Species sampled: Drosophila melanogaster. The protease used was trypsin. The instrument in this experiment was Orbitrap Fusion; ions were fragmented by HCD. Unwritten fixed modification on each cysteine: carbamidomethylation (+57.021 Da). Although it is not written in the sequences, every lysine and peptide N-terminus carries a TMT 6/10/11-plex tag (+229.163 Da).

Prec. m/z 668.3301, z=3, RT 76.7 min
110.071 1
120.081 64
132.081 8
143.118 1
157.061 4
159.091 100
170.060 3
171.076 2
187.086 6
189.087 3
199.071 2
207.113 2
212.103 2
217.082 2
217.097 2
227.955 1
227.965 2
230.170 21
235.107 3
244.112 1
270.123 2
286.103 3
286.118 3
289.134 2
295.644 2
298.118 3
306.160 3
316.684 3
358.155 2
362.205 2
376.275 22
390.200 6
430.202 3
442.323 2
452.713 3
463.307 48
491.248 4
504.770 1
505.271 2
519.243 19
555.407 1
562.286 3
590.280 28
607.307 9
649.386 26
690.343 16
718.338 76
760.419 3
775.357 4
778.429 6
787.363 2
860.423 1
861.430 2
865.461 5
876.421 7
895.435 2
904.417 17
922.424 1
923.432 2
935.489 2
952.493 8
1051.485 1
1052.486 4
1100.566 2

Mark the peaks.
376.275	y1
463.307	y2
649.386	y3
778.429	y4
865.461	y5
952.493	y6
390.200	b1
519.243	b2
590.280	b3
718.338	b4
904.417	b5
1051.485	b6
316.684	y3-NH3 2+
760.419	y4-H2O
362.205	a1
491.248	a2
562.286	a3
690.343	a4
876.421	a5
189.087	int SE-CO
199.071	int SE-H2O
207.113	int FS-CO
217.082	int SE
217.097	int FS-H2O
235.107	int FS
120.081	imm F
159.091	imm W
230.170	cleaved tag

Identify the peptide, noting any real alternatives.
1. CEAQWFSSEWSK (high, 99%)

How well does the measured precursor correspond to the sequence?
We calculate m/z 668.3293, so the error is +1.2 ppm.

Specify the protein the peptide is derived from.
Papilin (Ppn, Q868Z9), residues 576 to 587; number of other genes with the same peptide: 1.